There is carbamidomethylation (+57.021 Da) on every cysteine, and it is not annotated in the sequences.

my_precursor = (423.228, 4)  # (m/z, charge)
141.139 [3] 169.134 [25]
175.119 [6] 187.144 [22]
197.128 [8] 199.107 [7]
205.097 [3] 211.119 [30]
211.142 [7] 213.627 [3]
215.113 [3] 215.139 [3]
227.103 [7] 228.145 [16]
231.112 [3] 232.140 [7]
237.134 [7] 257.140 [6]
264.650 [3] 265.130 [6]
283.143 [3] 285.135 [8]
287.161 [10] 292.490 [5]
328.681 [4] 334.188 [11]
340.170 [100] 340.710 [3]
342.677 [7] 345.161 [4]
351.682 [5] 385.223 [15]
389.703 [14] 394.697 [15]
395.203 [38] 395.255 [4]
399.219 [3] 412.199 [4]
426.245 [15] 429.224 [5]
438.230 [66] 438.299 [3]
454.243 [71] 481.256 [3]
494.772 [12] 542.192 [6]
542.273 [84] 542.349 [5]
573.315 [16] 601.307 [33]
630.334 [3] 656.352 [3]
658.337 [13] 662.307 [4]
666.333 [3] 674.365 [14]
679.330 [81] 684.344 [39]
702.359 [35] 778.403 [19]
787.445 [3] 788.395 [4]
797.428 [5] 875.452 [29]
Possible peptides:
1. ARPEFTLPVHFYGR, 99%
Molecular formula: C80H116N22O19
Bond coverage: 11 of 13
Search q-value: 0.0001
Precursor neutral mass: 1688.883 Da
Ions assigned:
141.139 [3][unknown] 169.134 [25][internal PV-28]
175.119 [6][y1] 187.144 [22][internal TL-28]
197.128 [8][internal PV] 199.107 [7][internal PE-28]
205.097 [3][unknown] 211.119 [30][b2-17]
211.142 [7][internal LP] 213.627 [3][unknown]
215.113 [3][y2-17] 215.139 [3][internal TL]
227.103 [7][internal PE] 228.145 [16][b2]
231.112 [3][unknown] 232.140 [7][y2]
237.134 [7][internal VH] 257.140 [6][internal HF-28]
264.650 [3][unknown] 265.130 [6][unknown]
283.143 [3][unknown] 285.135 [8][internal HF]
287.161 [10][unknown] 292.490 [5][y7^3]
328.681 [4][unknown] 334.188 [11][internal PVH]
340.170 [100][y5^2] 340.710 [3][unknown]
342.677 [7][b6-18^2] 345.161 [4][unknown]
351.682 [5][b6^2] 385.223 [15][unknown]
389.703 [14][y6^2] 394.697 [15][unknown]
395.203 [38][y3] 395.255 [4][unknown]
399.219 [3][b7-18^2] 412.199 [4][unknown]
426.245 [15][a4] 429.224 [5][unknown]
438.230 [66][y7^2] 438.299 [3][unknown]
454.243 [71][b4] 481.256 [3][internal PVHF]
494.772 [12][y8^2] 542.192 [6][unknown]
542.273 [84][y4] 542.349 [5][unknown]
573.315 [16][a5] 601.307 [33][b5]
630.334 [3][unknown] 656.352 [3][unknown]
658.337 [13][unknown] 662.307 [4][y5-17]
666.333 [3][unknown] 674.365 [14][a6]
679.330 [81][y5] 684.344 [39][b6-18]
702.359 [35][b6] 778.403 [19][y6]
787.445 [3][unknown] 788.395 [4][unknown]
797.428 [5][b7-18] 875.452 [29][y7]

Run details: Organism(s): Mus musculus. Proteolytic enzyme: trypsin. Fragmentation by HCD; spectra measured on Orbitrap Fusion Lumos.